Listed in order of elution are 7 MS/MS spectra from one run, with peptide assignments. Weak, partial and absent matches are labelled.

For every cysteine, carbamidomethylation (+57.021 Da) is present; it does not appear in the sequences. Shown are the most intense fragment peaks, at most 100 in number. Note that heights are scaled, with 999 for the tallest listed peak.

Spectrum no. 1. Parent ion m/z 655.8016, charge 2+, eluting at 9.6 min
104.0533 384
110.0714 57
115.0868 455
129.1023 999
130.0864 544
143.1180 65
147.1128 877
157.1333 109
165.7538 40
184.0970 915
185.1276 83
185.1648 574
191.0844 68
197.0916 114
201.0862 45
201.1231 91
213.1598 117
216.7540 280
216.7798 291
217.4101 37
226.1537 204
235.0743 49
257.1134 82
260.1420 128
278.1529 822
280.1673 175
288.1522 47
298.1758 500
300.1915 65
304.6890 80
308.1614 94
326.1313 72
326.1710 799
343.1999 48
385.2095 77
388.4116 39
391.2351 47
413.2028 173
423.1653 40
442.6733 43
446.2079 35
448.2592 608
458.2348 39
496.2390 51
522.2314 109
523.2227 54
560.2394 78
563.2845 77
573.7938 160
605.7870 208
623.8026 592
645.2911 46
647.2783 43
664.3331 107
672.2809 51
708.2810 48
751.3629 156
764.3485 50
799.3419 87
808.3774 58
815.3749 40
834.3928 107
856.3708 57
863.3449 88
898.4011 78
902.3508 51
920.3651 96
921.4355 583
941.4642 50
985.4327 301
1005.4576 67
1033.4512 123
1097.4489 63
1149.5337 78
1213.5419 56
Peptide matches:
#1 PK(succ)SM(ox)STDGLMK, high, 90%
Mods: succinylation on K2 and oxidation on M4
Chemical formula: C53H91N13O21S2
Peak identities:
147.1128 → y1 +K
278.1529 → y2 +M
391.2351 → y3 +L
448.2592 → y4 +G
563.2845 → y5 +D
664.3331 → y6 +T
751.3629 → y7 +S
898.4011 → y8 +M(ox)
985.4327 → y9 +S
1213.5419 → y10 +K(succ)
326.1710 → b2 +PK(succ)
413.2028 → b3 +S
560.2394 → b4 +M(ox)
863.3449 → b7 +STD
920.3651 → b8 +G
1033.4512 → b9 +L
129.1023 → y1-18
130.0864 → y1-17
260.1420 → y2-18
921.4355 → y9-64
308.1614 → b2-18
496.2390 → b4-64
799.3419 → b7-64
856.3708 → b8-64
902.3508 → b8-18
298.1758 → a2
385.2095 → a3
1005.4576 → a9
623.8026 → precursor-64^2
235.0743 → internal SM(ox)
104.0533 → imm(M)

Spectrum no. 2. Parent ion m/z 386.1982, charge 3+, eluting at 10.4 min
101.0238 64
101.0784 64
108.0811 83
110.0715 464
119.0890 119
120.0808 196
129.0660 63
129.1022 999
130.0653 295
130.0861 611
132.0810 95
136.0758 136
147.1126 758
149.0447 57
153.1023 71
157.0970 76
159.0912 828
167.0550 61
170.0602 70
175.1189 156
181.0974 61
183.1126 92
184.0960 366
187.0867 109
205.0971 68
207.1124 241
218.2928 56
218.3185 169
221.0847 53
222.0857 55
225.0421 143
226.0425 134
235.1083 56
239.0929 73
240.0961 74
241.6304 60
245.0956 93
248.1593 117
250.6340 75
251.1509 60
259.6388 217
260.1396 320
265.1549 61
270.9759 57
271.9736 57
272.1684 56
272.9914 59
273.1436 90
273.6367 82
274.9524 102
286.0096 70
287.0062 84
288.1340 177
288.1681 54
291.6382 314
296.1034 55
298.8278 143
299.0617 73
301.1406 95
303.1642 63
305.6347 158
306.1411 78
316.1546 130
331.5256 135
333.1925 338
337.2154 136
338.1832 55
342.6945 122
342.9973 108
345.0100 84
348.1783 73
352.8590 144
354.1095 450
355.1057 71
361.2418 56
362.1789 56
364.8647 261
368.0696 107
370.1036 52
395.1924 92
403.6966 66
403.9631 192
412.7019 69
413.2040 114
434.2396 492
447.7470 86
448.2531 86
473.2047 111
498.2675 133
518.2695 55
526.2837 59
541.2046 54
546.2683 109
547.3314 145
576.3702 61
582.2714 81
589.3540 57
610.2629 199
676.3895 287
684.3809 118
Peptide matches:
#1 PM(ox)K(succ)HITWK, high, 90%
Mods: oxidation on M2 and succinylation on K3
Chemical formula: C53H81N13O14S
Peak identities:
147.1126 → y1 +K
333.1925 → y2 +W
434.2396 → y3 +T
684.3809 → y5 +HI
342.6945 → y5^2
245.0956 → b2 +PM(ox)
473.2047 → b3 +K(succ)
610.2629 → b4 +H
305.6347 → b4^2
362.1789 → b5^2 +I
412.7019 → b6^2 +T
129.1022 → y1-18
130.0861 → y1-17
447.7470 → y6-18^2
181.0974 → b2-64
546.2683 → b4-64
403.6966 → b6-18^2
582.2714 → a4
364.8647 → precursor-64^3
110.0715 → imm(H)
159.0912 → imm(W)
448.2531 → y6-18^2 isotope

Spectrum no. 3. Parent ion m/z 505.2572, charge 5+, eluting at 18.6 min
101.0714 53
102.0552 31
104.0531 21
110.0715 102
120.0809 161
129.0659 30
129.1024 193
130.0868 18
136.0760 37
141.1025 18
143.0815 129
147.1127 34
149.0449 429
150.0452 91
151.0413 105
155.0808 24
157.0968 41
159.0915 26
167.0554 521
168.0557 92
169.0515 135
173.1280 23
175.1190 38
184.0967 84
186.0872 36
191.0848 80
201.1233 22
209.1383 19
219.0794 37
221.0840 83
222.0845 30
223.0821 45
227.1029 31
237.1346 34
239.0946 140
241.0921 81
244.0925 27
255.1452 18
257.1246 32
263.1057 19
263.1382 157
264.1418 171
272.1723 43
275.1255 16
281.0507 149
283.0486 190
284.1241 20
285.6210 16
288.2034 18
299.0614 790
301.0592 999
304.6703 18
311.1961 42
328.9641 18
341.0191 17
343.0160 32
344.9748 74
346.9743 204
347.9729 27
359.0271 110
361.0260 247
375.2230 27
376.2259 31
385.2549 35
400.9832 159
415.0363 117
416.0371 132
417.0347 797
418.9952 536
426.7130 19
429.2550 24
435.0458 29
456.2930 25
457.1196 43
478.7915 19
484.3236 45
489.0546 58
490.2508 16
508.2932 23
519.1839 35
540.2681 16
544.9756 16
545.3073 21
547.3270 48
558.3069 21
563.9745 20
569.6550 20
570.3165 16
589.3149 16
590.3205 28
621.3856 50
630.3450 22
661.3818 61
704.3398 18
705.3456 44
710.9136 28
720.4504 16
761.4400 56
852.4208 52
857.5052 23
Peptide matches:
#1 SMQDGPEAGQTVK(succ)HVHVHVLPR, low, 40%
Peak identities:
175.1190 → y1 +R
272.1723 → y2 +P
385.2549 → y3 +L
484.3236 → y4 +V
621.3856 → y5 +H
311.1961 → y5^2
720.4504 → y6 +V
857.5052 → y7 +H
429.2550 → y7^2
478.7915 → y8^2 +V
547.3270 → y9^2 +H
661.3818 → y10^2 +K(succ)
710.9136 → y11^2 +V
761.4400 → y12^2 +T
569.6550 → y14^3 +GQ
219.0794 → b2 +SM
519.1839 → b5 +QDG
255.1452 → y2-17
191.0848 → a2
101.0714 → imm(Q)
102.0552 → imm(E)
104.0531 → imm(M)
110.0715 → imm(H)

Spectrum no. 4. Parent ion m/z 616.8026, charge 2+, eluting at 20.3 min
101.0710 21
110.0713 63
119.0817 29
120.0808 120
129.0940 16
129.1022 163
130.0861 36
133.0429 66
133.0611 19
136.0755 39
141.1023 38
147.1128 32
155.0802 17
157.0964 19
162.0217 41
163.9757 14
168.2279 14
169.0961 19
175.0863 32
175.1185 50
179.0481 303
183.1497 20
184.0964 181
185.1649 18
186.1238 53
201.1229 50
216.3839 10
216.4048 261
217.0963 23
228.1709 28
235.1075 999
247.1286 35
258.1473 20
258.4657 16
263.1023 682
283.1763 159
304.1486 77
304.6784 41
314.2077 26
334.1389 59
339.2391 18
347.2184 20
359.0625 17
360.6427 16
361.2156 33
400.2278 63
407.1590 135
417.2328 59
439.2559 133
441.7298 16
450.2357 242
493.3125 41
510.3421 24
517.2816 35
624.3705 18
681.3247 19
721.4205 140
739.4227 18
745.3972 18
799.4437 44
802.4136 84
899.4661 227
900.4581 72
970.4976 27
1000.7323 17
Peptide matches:
#1 DFAPGKPLK(succ)C, high, 85%
Mods: succinylation on K9
Chemical formula: C55H85N13O17S
Peak identities:
179.0481 → y1 +C
407.1590 → y2 +K(succ)
745.3972 → y5 +KPL
802.4136 → y6 +G
899.4661 → y7 +P
450.2357 → y7^2
970.4976 → y8 +A
263.1023 → b2 +DF
334.1389 → b3 +A
235.1075 → a2
141.1023 → internal AP-28
155.0802 → internal PG
169.0961 → internal AP
186.1238 → internal GK
283.1763 → internal PGK
339.2391 → internal KPL
439.2559 → internal PLK(succ)
493.3125 → internal PGKPL
721.4205 → internal PGKPLK(succ)
120.0808 → imm(F)
133.0429 → imm(C(cam))

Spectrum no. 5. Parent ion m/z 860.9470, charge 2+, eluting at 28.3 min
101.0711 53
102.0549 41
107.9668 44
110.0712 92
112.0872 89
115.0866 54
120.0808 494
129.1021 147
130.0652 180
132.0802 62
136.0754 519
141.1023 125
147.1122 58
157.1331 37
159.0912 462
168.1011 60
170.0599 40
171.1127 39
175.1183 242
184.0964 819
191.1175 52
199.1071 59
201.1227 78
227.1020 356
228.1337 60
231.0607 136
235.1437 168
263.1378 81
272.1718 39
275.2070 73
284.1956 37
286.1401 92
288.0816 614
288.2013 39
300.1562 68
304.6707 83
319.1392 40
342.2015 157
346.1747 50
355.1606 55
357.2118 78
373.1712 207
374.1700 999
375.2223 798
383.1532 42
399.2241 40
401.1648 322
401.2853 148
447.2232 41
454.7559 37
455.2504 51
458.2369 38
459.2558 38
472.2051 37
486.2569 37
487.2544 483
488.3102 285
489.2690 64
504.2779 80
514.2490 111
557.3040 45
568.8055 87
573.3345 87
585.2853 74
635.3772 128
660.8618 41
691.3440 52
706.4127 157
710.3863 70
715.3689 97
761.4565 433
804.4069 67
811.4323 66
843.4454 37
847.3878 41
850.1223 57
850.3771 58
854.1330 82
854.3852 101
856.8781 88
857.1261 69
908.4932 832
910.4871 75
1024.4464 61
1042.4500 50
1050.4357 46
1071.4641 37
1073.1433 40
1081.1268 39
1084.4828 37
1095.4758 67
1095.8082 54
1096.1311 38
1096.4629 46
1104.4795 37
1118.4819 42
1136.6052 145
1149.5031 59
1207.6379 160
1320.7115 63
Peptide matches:
#1 DN(deam)GLLAK(succ)PTHGDIIR, high, 90%
Mods: deamidation on N2 and succinylation on K7
Chemical formula: C74H121N21O26
Peak identities:
175.1183 → y1 +R
288.2013 → y2 +I
401.2853 → y3 +I
573.3345 → y5 +GD
710.3863 → y6 +H
811.4323 → y7 +T
908.4932 → y8 +P
454.7559 → y8^2
1136.6052 → y9 +K(succ)
568.8055 → y9^2
1207.6379 → y10 +A
1320.7115 → y11 +L
660.8618 → y11^2
231.0607 → b2 +DN(deam)
288.0816 → b3 +G
401.1648 → b4 +L
514.2490 → b5 +L
585.2853 → b6 +A
383.1532 → b4-18
373.1712 → a4
486.2569 → a5
284.1956 → internal GLL
286.1401 → internal N(deam)GL
342.2015 → internal DII
399.2241 → internal N(deam)GLL
110.0712 → imm(H)
112.0872 → imm(R-17)

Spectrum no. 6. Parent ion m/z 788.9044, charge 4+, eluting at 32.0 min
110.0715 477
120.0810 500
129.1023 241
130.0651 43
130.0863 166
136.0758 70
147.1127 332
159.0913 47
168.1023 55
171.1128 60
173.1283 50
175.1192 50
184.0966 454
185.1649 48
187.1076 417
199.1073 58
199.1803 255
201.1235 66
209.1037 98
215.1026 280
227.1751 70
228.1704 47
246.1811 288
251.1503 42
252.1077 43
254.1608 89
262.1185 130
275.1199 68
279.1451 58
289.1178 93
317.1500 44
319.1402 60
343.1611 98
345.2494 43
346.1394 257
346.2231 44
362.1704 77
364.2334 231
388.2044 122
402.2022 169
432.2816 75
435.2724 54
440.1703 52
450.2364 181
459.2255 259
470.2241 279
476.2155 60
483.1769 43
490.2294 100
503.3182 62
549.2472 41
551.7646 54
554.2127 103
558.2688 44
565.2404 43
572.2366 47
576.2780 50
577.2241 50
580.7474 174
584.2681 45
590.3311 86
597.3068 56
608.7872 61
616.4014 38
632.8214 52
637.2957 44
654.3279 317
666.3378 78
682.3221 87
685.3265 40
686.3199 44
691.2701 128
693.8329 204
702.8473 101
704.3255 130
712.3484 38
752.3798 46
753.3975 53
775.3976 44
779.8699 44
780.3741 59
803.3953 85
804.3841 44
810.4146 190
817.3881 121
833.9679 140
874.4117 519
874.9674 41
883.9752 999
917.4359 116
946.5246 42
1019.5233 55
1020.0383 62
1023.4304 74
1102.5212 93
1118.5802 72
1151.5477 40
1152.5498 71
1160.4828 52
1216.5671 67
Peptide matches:
#1 LLHACAHNPTGVDPRPEQWK(succ)EIASVVK, high, 90%
Mods: succinylation on K20
Chemical formula: C139H218N40O42S
Peak identities:
147.1127 → y1 +K
246.1811 → y2 +V
345.2494 → y3 +V
173.1283 → y3^2
432.2816 → y4 +S
503.3182 → y5 +A
616.4014 → y6 +I
883.9752 → y14^2
1019.5233 → y17^2 +GVD
1118.5802 → y19^2 +PT
227.1751 → b2 +LL
364.2334 → b3 +H
435.2724 → b4 +A
666.3378 → b6 +CA
803.3953 → b7 +H
402.2022 → b7^2
917.4359 → b8 +N
459.2255 → b8^2
558.2688 → b10^2 +PT
693.8329 → b13^2 +GVD
129.1023 → y1-18
130.0863 → y1-17
228.1704 → y2-18
874.9674 → y14-18^2
346.2231 → b3-18
199.1803 → a2
775.3976 → a7
440.1703 → internal HACA
470.2241 → internal PTGVD
483.1769 → internal CAHN
110.0715 → imm(H)
159.0913 → imm(W)

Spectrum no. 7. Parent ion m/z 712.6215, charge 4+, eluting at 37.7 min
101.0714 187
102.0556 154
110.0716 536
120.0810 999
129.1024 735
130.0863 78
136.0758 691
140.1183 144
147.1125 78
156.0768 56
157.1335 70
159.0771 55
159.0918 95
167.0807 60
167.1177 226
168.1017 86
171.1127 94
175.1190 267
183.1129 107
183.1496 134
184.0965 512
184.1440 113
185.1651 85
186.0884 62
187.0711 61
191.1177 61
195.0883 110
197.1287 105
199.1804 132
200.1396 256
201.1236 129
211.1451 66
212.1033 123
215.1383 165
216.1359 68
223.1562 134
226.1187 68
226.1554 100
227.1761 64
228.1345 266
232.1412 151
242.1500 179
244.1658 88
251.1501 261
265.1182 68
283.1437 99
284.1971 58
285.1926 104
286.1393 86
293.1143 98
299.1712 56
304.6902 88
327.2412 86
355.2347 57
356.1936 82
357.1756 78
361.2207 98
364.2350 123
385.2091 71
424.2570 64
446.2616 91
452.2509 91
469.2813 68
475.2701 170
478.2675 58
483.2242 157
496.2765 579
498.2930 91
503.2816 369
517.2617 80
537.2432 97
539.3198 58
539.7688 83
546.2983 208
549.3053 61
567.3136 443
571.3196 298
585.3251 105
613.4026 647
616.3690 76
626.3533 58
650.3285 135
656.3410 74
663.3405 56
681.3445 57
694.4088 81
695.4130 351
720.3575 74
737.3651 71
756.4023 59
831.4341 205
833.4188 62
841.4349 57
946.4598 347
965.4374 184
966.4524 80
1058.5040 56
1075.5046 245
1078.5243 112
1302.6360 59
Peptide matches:
#1 GHLDNISNNLLIGAINIEN(deam)GK(succ)ANSVR, low, 40%
Peak identities:
175.1190 → y1 +R
361.2207 → y3 +SV
546.2983 → y5 +AN
831.4341 → y7 +GK(succ)
946.4598 → y8 +N(deam)
1075.5046 → y9 +E
1302.6360 → y11 +NI
195.0883 → b2 +GH
212.1033 → b4^2 +LD
537.2432 → b5 +N
650.3285 → b6 +I
737.3651 → b7 +S
965.4374 → b9 +NN
483.2242 → b9^2
1078.5243 → b10 +L
539.7688 → b10^2
756.4023 → y6-18
242.1500 → internal IGA
284.1971 → internal LIG
299.1712 → internal AIN
355.2347 → internal LIGA
356.1936 → internal GAIN
357.1756 → internal NIE
102.0556 → imm(E)
110.0716 → imm(H)

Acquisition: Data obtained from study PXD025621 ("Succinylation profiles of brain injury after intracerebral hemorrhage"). Species sampled: Mus musculus. The sample: strain: C57BL/6; material: brain tissue; treatment: sham (saline injection); time: 3 days after surgery; extract: succinyllysine-enriched peptides. The peptides result from digestion with trypsin. Data were collected with HCD fragmentation on Q Exactive HF.